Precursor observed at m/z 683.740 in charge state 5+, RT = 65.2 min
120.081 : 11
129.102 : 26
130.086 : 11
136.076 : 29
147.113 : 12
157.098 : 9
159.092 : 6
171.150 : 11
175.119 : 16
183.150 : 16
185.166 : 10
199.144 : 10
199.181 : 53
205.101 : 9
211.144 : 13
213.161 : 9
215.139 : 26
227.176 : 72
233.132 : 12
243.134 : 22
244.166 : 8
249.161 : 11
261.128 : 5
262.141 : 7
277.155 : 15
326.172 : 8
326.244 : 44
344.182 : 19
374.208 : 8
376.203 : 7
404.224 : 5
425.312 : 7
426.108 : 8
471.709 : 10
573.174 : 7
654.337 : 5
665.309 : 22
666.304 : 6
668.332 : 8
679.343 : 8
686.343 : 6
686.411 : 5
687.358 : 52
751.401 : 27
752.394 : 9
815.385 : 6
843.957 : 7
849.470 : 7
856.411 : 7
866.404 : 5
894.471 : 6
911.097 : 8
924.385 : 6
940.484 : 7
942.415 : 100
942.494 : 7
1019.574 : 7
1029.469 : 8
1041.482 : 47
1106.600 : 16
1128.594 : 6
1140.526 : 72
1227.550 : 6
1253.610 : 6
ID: LETMPLYLEDDIRPDIKDDIYDPTYKDK 90%
Elemental formula: C153H236N34O52S
Theoretical neutral mass: 3413.6589 Da
Cleavages seen: 6 of 27
Taxon: Homo sapiens
Order not shown by the fragments: L1-E2, M4-D22, P23-T24, Y25-K26
Fragment assignments: 129.102 y1-H2O, 130.086 y1-NH3, 136.076 Imm-Y, 147.113 y1, 215.139 a2, 243.134 b2, 262.141 y2, 277.155 y4++, 326.172 b3-H2O, 344.182 b3, 376.203 y6++, 751.401 y6

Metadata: Biological source: Homo sapiens. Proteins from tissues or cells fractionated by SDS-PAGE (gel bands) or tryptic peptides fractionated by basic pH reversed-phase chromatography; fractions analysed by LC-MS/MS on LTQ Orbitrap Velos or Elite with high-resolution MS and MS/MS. Sample conditions: clinical group: histologically normal; time: fetal; material: liver; extract: basic reversed-phase peptide fractionation; method: basic reversed-phase fractionation, LTQ Orbitrap Elite; fraction: 05. Cleaved with trypsin. The technique used to fragment the peptides was HCD.